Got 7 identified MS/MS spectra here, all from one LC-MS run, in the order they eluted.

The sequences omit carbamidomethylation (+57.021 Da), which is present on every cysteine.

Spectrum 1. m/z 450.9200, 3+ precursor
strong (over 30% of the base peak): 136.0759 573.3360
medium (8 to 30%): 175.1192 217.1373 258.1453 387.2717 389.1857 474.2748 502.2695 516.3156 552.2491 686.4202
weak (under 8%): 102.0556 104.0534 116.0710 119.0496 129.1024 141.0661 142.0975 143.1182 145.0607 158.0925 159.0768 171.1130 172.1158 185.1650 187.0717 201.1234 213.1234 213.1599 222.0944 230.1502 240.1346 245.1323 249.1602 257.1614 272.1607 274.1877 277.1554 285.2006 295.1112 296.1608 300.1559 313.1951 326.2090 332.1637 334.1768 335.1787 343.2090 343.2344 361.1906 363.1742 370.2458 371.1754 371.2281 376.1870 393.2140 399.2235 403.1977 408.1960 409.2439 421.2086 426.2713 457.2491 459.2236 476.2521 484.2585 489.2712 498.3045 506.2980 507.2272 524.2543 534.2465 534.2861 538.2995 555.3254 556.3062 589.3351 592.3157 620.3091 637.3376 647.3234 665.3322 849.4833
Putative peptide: MISGLYLGELVR
Reliability: almost certain
Protein match: Hexokinase HKDC1 (HKDC1, Q2TB90)
Precursor neutral mass: 1349.738 Da
Peaks accounted for: 175.1192 (y1), 274.1877 (y2), 387.2717 (y3), 516.3156 (y4), 573.3360 (y5), 686.4202 (y6), 849.4833 (y7), 245.1323 (b2), 332.1637 (b3), 389.1857 (b4), 502.2695 (b5), 665.3322 (b6), 158.0925 (y1-NH3), 257.1614 (y2-NH3), 370.2458 (y3-NH3), 498.3045 (y4-H2O), 555.3254 (y5-H2O), 556.3062 (y5-NH3), 371.1754 (b4-H2O), 484.2585 (b5-H2O), 647.3234 (b6-H2O), 217.1373 (a2), 361.1906 (a4), 474.2748 (a5), 637.3376 (a6), 143.1182 (int GL-CO), 145.0607 (int SG), 159.0768 (int GE-CO), 171.1130 (int GL), 185.1650 (int LV-CO), 187.0717 (int GE), 201.1234 (int IS), 213.1599 (int LV), 240.1346 (int ISG-H2O), 249.1602 (int LY-CO), 258.1453 (int ISG), 277.1554 (int LY), 300.1559 (int LGE), 334.1768 (int GLY), 371.2281 (int ISGL), 399.2235 (int GELV), 421.2086 (int SGLY), 102.0556 (imm. E), 104.0534 (imm. M), 136.0759 (imm. Y)

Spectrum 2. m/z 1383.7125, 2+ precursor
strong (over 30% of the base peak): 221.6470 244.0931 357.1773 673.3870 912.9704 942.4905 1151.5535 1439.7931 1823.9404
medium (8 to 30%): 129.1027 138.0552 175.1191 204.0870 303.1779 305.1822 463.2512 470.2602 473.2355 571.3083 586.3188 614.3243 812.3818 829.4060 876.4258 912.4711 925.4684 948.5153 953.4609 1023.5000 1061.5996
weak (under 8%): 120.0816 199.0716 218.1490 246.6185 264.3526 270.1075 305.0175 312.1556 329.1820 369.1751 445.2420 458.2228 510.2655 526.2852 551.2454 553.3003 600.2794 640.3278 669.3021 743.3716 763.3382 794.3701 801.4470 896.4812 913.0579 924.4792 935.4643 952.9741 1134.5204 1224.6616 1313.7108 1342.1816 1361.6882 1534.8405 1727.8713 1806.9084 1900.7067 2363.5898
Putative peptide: NEILTSGNIPPNYQYIFQPISASAK as its M+1 isotope
Reliability: highly likely
Protein match: Intermembrane lipid transfer protein VPS13C (VPS13C, Q709C8)
Precursor neutral mass: 2765.410 Da (M+1 peak)
Peaks accounted for: 218.1490 (y2), 305.1822 (y3), 463.2512 (y5), 673.3870 (y7), 801.4470 (y8), 948.5153 (y9), 1061.5996 (y10), 1224.6616 (y11), 1823.9404 (y16), 912.4711 (y16++), 244.0931 (b2), 357.1773 (b3), 470.2602 (b4), 571.3083 (b5), 829.4060 (b8), 942.4905 (b9), 129.1027 (y1-H2O), 445.2420 (y5-H2O), 1806.9084 (y16-NH3), 553.3003 (b5-H2O), 640.3278 (b6-H2O), 812.3818 (b8-NH3), 924.4792 (b9-H2O), 925.4684 (b9-NH3), 329.1820 (a3), 600.2794 (int PPNYQ), 763.3382 (int PPNYQY), 120.0816 (imm. F), 912.9704 (y16++ iso1)

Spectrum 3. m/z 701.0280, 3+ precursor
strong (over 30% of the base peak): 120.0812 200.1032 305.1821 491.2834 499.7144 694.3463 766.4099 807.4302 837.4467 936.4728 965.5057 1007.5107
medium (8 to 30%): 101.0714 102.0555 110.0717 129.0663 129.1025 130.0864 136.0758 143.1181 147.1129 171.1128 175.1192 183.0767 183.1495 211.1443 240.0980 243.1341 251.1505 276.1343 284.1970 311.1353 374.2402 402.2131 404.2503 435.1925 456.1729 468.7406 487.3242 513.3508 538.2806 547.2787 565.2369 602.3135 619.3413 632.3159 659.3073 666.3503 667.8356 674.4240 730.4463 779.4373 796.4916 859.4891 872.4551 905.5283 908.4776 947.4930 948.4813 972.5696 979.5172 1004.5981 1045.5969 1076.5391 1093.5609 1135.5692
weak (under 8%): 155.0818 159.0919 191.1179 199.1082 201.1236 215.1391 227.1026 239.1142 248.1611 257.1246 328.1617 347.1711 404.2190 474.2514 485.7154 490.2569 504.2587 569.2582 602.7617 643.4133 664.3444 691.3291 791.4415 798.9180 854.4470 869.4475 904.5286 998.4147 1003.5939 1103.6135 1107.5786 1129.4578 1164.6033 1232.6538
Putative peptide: RWFGFLEAQQAFQSVGTK as its M+1 isotope
Reliability: highly likely
Protein match: Bifunctional glutamate/proline--tRNA ligase (EPRS1, P07814)
Precursor neutral mass: 2100.062 Da (M+1 peak)
Peaks accounted for: 147.1129 (y1), 248.1611 (y2), 305.1821 (y3), 404.2503 (y4), 491.2834 (y5), 619.3413 (y6), 766.4099 (y7), 837.4467 (y8), 965.5057 (y9), 1093.5609 (y10), 1164.6033 (y11), 490.2569 (b3), 547.2787 (b4), 694.3463 (b5), 807.4302 (b6), 404.2190 (b6++), 936.4728 (b7), 468.7406 (b7++), 1007.5107 (b8), 504.2587 (b8++), 1135.5692 (b9), 632.3159 (b10++), 667.8356 (b11++), 129.1025 (y1-H2O), 130.0864 (y1-NH3), 474.2514 (y5-NH3), 602.3135 (y6-NH3), 947.4930 (y9-H2O), 948.4813 (y9-NH3), 1076.5391 (y10-NH3), 538.2806 (y10-H2O++), 666.3503 (a5), 779.4373 (a6), 908.4776 (a7), 979.5172 (a8), 1107.5786 (a9), 200.1032 (int AQ), 215.1391 (int LE-CO), 243.1341 (int LE), 257.1246 (int QQ), 276.1343 (int FQ), 328.1617 (int AQQ), 347.1711 (int QAF), 101.0714 (imm. Q), 102.0555 (imm. E), 120.0812 (imm. F), 159.0919 (imm. W)

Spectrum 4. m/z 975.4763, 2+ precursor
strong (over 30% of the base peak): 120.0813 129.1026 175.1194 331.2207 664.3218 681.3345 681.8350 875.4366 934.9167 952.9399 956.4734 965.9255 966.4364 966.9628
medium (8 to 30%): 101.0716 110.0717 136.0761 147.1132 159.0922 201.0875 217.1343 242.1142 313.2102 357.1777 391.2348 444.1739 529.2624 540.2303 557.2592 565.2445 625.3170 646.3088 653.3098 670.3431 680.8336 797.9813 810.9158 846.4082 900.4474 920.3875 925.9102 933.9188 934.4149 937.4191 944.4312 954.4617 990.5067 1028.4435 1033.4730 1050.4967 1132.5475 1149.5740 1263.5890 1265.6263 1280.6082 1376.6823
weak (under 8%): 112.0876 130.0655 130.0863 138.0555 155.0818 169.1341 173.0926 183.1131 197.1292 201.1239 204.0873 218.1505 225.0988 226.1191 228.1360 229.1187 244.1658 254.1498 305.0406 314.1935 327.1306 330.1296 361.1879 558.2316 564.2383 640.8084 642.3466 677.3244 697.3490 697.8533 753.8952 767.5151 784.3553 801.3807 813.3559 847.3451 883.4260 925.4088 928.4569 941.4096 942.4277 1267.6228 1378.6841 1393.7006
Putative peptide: AEENLLMVLGTDMSDRR
Reliability: almost certain
Protein match: Conserved oligomeric Golgi complex subunit 4 (COG4, Q9H9E3)
Precursor neutral mass: 1948.938 Da
Peaks accounted for: 175.1194 (y1), 331.2207 (y2), 664.3218 (y5), 937.4191 (y8), 1050.4967 (y9), 1149.5740 (y10), 1280.6082 (y11), 640.8084 (y11++), 1393.7006 (y12), 697.3490 (y12++), 753.8952 (y13++), 810.9158 (y14++), 875.4366 (y15++), 201.0875 (b2), 330.1296 (b3), 444.1739 (b4), 557.2592 (b5), 670.3431 (b6), 801.3807 (b7), 900.4474 (b8), 313.2102 (y2-H2O), 314.1935 (y2-NH3), 646.3088 (y5-H2O), 920.3875 (y8-NH3), 1033.4730 (y9-NH3), 1132.5475 (y10-NH3), 1263.5890 (y11-NH3), 1376.6823 (y12-NH3), 540.2303 (b5-NH3), 653.3098 (b6-NH3), 784.3553 (b7-NH3), 883.4260 (b8-NH3), 173.0926 (a2), 529.2624 (a5), 642.3466 (a6), 966.9628 (precursor-NH3++), 228.1360 (int NL), 357.1777 (int ENL), 112.0876 (imm. R-NH3), 697.8533 (y12++ iso1)

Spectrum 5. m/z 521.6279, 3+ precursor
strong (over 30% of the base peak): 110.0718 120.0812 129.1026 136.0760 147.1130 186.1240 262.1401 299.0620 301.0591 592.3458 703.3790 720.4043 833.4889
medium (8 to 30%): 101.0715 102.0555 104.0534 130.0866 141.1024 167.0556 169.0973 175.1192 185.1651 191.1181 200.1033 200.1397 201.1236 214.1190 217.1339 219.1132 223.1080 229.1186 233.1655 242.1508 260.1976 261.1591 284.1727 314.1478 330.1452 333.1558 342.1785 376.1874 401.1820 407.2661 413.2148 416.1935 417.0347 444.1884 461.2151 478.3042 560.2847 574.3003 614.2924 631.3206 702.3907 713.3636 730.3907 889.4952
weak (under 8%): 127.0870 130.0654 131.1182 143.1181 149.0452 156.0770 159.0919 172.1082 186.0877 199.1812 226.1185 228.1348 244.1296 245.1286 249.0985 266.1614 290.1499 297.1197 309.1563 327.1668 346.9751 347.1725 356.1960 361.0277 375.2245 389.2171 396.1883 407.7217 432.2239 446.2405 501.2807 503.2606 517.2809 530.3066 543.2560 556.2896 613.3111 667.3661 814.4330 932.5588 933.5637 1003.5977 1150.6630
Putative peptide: NVQAFAVLQNAFLK
Reliability: almost certain
Protein match: WD repeat and FYVE domain-containing protein 3 (WDFY3, Q8IZQ1)
Precursor neutral mass: 1561.862 Da
Peaks accounted for: 147.1130 (y1), 260.1976 (y2), 407.2661 (y3), 478.3042 (y4), 592.3458 (y5), 720.4043 (y6), 833.4889 (y7), 932.5588 (y8), 1003.5977 (y9), 1150.6630 (y10), 214.1190 (b2), 342.1785 (b3), 413.2148 (b4), 560.2847 (b5), 631.3206 (b6), 730.3907 (b7), 129.1026 (y1-H2O), 130.0866 (y1-NH3), 703.3790 (y6-NH3), 396.1883 (b4-NH3), 543.2560 (b5-NH3), 613.3111 (b6-H2O), 614.2924 (b6-NH3), 713.3636 (b7-NH3), 186.1240 (a2), 702.3907 (a7), 172.1082 (int QA-CO), 186.0877 (int NA), 191.1181 (int AF-CO), 200.1033 (int QA), 200.1397 (int VQ-CO), 219.1132 (int AF), 228.1348 (int VQ), 233.1655 (int FL-CO), 242.1508 (int LQ), 261.1591 (int FL), 290.1499 (int AFA), 314.1478 (int QNA), 333.1558 (int NAF), 347.1725 (int QAF), 356.1960 (int LQN), 389.2171 (int AFAV), 446.2405 (int VQAF), 461.2151 (int QNAF), 101.0715 (imm. Q), 120.0812 (imm. F), 933.5637 (y8 iso1)

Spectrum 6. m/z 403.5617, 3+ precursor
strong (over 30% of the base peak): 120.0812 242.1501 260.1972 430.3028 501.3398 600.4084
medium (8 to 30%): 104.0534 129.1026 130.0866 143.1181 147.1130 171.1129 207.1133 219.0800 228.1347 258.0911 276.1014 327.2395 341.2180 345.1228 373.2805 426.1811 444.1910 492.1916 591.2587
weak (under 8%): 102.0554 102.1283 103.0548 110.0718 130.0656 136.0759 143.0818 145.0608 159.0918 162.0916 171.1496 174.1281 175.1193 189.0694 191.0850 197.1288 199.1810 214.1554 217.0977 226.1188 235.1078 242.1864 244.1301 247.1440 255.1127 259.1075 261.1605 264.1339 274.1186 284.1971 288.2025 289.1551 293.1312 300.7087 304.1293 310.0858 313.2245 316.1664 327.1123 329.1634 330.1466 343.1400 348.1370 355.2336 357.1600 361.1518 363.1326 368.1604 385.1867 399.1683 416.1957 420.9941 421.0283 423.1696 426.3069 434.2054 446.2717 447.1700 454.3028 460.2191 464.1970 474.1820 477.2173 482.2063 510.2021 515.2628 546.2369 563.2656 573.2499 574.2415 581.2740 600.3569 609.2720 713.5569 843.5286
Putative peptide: FSMGSVVAGLLK
Reliability: almost certain
Protein match: Complex I assembly factor ACAD9, mitochondrial (ACAD9, Q9H845)
Precursor neutral mass: 1207.663 Da
Peaks accounted for: 147.1130 (y1), 260.1972 (y2), 373.2805 (y3), 430.3028 (y4), 501.3398 (y5), 600.4084 (y6), 300.7087 (y6++), 843.5286 (y9), 235.1078 (b2), 423.1696 (b4), 510.2021 (b5), 609.2720 (b6), 129.1026 (y1-H2O), 130.0866 (y1-NH3), 242.1864 (y2-H2O), 217.0977 (b2-H2O), 348.1370 (b3-H2O), 492.1916 (b5-H2O), 591.2587 (b6-H2O), 207.1133 (a2), 482.2063 (a5), 581.2740 (a6), 143.1181 (int VA-CO), 145.0608 (int GS), 171.1129 (int VA), 189.0694 (int MG), 191.0850 (int SM-CO), 219.0800 (int SM), 226.1188 (int GSV-H2O), 228.1347 (int VAG), 242.1501 (int AGL), 244.1301 (int GSV), 258.0911 (int SMG-H2O), 276.1014 (int SMG), 284.1971 (int GLL), 341.2180 (int VAGL), 355.2336 (int AGLL), 363.1326 (int SMGS), 104.0534 (imm. M), 120.0812 (imm. F)

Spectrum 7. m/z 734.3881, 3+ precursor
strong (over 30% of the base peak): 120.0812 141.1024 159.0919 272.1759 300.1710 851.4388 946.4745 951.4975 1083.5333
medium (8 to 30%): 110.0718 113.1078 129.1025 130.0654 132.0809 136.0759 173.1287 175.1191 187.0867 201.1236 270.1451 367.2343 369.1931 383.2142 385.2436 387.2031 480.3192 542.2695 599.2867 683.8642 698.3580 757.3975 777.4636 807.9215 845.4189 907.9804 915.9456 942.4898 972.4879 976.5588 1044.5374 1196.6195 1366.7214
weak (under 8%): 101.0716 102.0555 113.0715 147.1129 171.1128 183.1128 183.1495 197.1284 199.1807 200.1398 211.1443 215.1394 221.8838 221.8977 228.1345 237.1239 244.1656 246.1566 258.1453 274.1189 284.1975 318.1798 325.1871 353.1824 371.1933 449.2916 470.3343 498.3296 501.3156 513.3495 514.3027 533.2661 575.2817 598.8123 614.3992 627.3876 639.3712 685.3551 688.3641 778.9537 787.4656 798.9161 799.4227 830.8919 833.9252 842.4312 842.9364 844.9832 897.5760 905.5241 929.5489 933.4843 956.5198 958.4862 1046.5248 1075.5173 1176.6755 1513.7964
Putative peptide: IWSLSTFGLLHTFVSEHAR
Reliability: almost certain
Protein match: DmX-like protein 1 (DMXL1, Q9Y485)
Precursor neutral mass: 2200.142 Da
Peaks accounted for: 175.1191 (y1), 246.1566 (y2), 383.2142 (y3), 599.2867 (y5), 698.3580 (y6), 845.4189 (y7), 946.4745 (y8), 1083.5333 (y9), 542.2695 (y9++), 1196.6195 (y10), 598.8123 (y10++), 1366.7214 (y12), 683.8642 (y12++), 1513.7964 (y13), 757.3975 (y13++), 807.9215 (y14++), 851.4388 (y15++), 907.9804 (y16++), 951.4975 (y17++), 1044.5374 (y18++), 300.1710 (b2), 387.2031 (b3), 688.3641 (b6), 533.2661 (y9-H2O++), 798.9161 (y14-H2O++), 842.4312 (y15-H2O++), 942.4898 (y17-H2O++), 369.1931 (b3-H2O), 272.1759 (a2), 171.1128 (int GL), 173.1287 (int SL-CO), 183.1128 (int SL-H2O), 201.1236 (int SL), 274.1189 (int WS), 284.1975 (int GLL), 318.1798 (int FGL), 102.0555 (imm. E), 110.0718 (imm. H), 120.0812 (imm. F), 159.0919 (imm. W), 799.4227 (y14-H2O++ iso1), 842.9364 (y15-H2O++ iso1)

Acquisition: The sample was prepared from Homo sapiens. Recorded for this sample: material: kidney tissue; method: LC-MS/MS, Q Exactive HF. The digest was prepared with trypsin. Peptides were fragmented with HCD.